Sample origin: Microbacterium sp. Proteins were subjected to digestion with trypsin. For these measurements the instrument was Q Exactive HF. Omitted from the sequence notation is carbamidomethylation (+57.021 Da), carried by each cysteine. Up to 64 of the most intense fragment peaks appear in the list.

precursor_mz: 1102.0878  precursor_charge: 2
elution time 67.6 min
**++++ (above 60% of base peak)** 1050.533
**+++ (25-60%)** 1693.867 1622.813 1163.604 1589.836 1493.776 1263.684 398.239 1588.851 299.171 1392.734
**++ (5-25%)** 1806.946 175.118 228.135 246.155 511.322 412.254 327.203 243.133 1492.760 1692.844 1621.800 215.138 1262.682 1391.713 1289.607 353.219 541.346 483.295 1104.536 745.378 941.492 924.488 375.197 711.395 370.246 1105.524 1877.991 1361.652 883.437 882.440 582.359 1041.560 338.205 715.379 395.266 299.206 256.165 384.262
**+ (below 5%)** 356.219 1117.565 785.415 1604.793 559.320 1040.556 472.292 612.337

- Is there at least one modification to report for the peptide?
  Nope.

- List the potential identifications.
  AGVVALAETEVLPAHGEAIEAR
How sure: 0.99
Lower-ranked matches: n/a

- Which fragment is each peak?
  175.118 -> y1; 215.138 -> int. IE-CO; 228.135 -> b3; 243.133 -> int. IE; 246.155 -> y2; 256.165 -> int. GVV; 299.206 -> a4; 327.203 -> b4; 370.246 -> a5; 375.197 -> y3; 398.239 -> b5; 511.322 -> b6; 559.320 -> y5; 582.359 -> b7; 711.395 -> b8; 745.378 -> y7; 882.440 -> y8; 883.437 -> y8 isotope; 941.492 -> b10; 1040.556 -> b11; 1050.533 -> y10; 1163.604 -> y11; 1262.682 -> y12; 1391.713 -> y13; 1492.760 -> y14; 1604.793 -> y15-NH3; 1621.800 -> y15; 1692.844 -> y16

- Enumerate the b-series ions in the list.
  b3, b4, b5, b6, b7, b8, b10 and b11.

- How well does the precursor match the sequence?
  Using the theoretical m/z of 1102.0895, one obtains an error of -1.5 ppm.